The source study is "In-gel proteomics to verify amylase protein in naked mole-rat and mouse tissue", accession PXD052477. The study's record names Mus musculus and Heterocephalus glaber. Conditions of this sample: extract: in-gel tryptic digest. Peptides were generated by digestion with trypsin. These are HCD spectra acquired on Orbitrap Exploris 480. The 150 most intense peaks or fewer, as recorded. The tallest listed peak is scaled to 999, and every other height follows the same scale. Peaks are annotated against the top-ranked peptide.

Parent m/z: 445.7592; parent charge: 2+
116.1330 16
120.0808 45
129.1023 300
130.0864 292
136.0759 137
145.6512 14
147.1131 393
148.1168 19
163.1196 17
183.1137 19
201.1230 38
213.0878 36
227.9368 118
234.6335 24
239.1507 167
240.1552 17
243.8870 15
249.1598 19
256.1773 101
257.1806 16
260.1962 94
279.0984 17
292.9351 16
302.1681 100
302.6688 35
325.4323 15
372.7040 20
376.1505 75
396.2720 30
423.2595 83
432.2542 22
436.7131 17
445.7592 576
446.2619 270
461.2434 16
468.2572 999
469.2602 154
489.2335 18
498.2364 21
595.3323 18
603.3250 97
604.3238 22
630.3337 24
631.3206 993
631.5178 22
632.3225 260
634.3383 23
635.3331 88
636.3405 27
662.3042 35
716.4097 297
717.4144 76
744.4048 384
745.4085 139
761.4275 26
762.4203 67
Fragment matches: b4 at 468.26, b5 at 631.32, parent^2 at 445.76, y1 at 147.11, b6 at 744.40, y1-H2O at 129.10, a6 at 716.41, y1-NH3 at 130.09, parent^2 isotope at 446.26, b5 isotope at 632.32, b2-NH3 at 239.15, b4 isotope at 469.26, b6 isotope at 745.41, Imm-Y at 136.08, b2 at 256.18, a5 at 603.33, y2 at 260.20, y5 at 635.33, y3 at 423.26, a6 isotope at 717.41, int PDY at 376.15, int PD at 213.09, y5 isotope at 636.34, b4^2 at 234.63, a5 isotope at 604.32, b6^2 at 372.70, y1 isotope at 148.12, int PDYL at 489.23, b2-NH3 isotope at 240.16, int DY at 279.10, b2 isotope at 257.18
Peptide: VRPDYLK (highly likely)
Elemental formula: C41H67N11O11 | Precursor error: +1.9 ppm | Intensity explained: 89% | Bonds covered: 4 of 6 | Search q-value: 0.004 | Residues the ladder does not order: V1-R2, P3-D4